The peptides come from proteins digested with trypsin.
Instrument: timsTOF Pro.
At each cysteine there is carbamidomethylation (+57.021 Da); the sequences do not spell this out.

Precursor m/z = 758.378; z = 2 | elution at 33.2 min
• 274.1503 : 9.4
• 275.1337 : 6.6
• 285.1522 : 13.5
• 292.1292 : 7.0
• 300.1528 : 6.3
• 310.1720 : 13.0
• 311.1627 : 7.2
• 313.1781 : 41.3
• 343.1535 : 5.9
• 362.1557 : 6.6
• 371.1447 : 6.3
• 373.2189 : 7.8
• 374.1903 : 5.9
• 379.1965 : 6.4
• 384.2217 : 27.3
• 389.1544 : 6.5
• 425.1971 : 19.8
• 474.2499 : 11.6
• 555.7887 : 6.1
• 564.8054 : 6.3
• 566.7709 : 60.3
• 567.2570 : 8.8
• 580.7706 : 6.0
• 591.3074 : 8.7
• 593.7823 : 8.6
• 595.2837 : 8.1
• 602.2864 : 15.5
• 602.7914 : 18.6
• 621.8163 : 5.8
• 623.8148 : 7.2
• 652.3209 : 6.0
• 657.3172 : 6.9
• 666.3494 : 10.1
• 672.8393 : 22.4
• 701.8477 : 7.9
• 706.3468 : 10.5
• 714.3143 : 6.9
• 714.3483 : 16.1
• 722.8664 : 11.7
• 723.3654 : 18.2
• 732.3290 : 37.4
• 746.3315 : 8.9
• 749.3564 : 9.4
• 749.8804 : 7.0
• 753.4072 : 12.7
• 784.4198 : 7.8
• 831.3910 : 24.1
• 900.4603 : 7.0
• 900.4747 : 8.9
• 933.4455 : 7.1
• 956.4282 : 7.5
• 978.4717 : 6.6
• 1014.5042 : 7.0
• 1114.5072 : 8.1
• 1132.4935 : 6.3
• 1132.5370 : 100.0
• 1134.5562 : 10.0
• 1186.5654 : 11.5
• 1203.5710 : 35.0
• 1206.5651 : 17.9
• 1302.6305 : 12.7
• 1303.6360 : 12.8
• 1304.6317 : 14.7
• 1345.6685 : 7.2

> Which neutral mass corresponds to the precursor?
The m/z less the proton mass (1.00728), all multiplied by 2, is 1514.741 Da.

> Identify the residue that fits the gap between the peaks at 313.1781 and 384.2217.
Peak-to-peak difference 71.0436; matches alanine (A), residue mass 71.0371.

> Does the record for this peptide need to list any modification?
Nope.

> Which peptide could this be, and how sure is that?
NVVAPGFVHTDMTK (prob. 99%)

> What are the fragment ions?
379.1965 -> y3, 595.2837 -> y5, 732.3290 -> y6, 831.3910 -> y7, 978.4717 -> y8, 1132.5370 -> y10, 566.7709 -> y10^2, 1203.5710 -> y11, 602.2864 -> y11^2, 1302.6305 -> y12, 313.1781 -> b3, 384.2217 -> b4, 784.4198 -> b8, 714.3143 -> y6-18, 1114.5072 -> y10-18, 1186.5654 -> y11-17, 593.7823 -> y11-17^2, 749.8804 -> prec-17^2, 602.7914 -> y11^2 isotope, 1303.6360 -> y12 isotope, 1304.6317 -> y12 2nd isotope

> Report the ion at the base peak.
Ion y10 is the peak at m/z 1132.5370: the last 10 residues (PGFVHTDMTK), charge 1+.